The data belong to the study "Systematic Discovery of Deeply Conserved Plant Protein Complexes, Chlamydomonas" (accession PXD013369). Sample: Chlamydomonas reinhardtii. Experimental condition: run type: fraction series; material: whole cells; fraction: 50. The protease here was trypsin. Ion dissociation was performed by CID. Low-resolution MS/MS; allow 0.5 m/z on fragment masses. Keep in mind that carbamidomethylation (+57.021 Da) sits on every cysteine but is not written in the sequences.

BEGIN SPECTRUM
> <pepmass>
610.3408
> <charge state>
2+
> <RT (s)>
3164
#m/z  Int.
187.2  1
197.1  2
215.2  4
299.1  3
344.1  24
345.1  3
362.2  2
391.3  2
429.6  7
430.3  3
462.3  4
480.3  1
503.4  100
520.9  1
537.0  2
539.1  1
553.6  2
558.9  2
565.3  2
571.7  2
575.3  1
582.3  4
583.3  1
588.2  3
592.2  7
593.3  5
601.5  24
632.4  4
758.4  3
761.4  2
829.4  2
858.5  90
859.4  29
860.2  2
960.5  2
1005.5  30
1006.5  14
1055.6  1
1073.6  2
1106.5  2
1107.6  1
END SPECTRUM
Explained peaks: 462.3 [y4]; 632.4 [y6 +GI]; 761.4 [y7 +E]; 858.5 [y8 +P]; 429.6 [y8++]; 1005.5 [y9 +F]; 503.4 [y9++]; 1106.5 [y10 +T]; 215.2 [b2 +LT]; 362.2 [b3 +F]; 588.2 [b5 +PE]; 758.4 [b7 +GI]; 829.4 [b8 +A]; 197.1 [b2-H2O]; 344.1 [b3-H2O]; 1055.6 [b10-H2O]; 187.2 [a2]; 601.5 [precursor-H2O++]; 859.4 [y8 iso1]; 1006.5 [y9 iso1]; 1107.6 [y10 iso1]
Putative peptide: LTFPEGIAMLK (prob. 99%)
Molecular formula: C57H94N12O15S; Error: -1.0 ppm; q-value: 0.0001; Order not fixed by the main ion series: G6-I7, M9-K11